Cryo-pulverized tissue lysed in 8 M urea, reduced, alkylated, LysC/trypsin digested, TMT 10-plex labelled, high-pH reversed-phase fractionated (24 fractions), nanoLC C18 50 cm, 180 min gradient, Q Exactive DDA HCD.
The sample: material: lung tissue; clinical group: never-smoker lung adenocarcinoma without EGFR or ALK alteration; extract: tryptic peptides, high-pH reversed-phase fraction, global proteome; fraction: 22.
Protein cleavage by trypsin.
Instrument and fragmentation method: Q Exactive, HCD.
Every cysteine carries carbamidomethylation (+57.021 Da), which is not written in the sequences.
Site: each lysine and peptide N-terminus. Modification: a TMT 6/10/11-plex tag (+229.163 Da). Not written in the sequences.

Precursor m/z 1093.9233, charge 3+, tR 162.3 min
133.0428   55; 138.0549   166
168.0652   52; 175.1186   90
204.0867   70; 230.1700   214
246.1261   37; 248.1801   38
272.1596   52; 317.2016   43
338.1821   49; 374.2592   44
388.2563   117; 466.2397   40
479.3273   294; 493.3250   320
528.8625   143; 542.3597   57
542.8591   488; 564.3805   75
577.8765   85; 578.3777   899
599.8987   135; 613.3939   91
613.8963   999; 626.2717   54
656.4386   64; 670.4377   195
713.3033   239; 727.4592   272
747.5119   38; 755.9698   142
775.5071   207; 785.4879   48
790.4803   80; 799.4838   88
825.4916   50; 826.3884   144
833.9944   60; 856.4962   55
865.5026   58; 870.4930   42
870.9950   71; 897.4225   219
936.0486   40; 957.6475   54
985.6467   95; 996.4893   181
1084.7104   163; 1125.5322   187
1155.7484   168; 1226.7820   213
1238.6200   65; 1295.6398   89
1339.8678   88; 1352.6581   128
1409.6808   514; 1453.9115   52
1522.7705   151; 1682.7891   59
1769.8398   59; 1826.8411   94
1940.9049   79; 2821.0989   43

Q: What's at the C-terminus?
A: Arginine, i.e. R.

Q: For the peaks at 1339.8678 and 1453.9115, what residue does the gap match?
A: The step is 114.0437; asparagine (N) has residue mass 114.0429 and matches it.

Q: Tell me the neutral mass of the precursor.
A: The calculation (m/z − 1.00728) × 3 returns 3278.748 Da.

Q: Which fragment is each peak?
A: [(175.1186, "y1"), (338.1821, "y2"), (466.2397, "y3"), (626.2717, "y4"), (713.3033, "y5"), (826.3884, "y6"), (897.4225, "y7"), (996.4893, "y8"), (1125.5322, "y9"), (1238.6200, "y10"), (1295.6398, "y11"), (1352.6581, "y12"), (1409.6808, "y13"), (1522.7705, "y14"), (1682.7891, "y15"), (1769.8398, "y16"), (1826.8411, "y17"), (1940.9049, "y18"), (317.2016, "b1"), (775.5071, "b3"), (388.2563, "b3^2+"), (985.6467, "b5"), (493.3250, "b5^2+"), (1084.7104, "b6"), (542.8591, "b6^2+"), (1155.7484, "b7"), (578.3777, "b7^2+"), (1226.7820, "b8"), (613.8963, "b8^2+"), (1339.8678, "b9"), (670.4377, "b9^2+"), (1453.9115, "b10"), (727.4592, "b10^2+"), (755.9698, "b11^2+"), (799.4838, "b12^2+"), (936.0486, "b14^2+"), (790.4803, "b12-H2O^2+"), (870.4930, "b13-H2O^2+"), (870.9950, "b13-NH3^2+"), (747.5119, "a3"), (957.6475, "a5"), (272.1596, "internal AIS"), (133.0428, "Imm-C(cam)"), (230.1700, "intact tag")]

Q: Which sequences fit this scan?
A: STKPIVAAINGSCLGGGLEVAISCQYR, 99%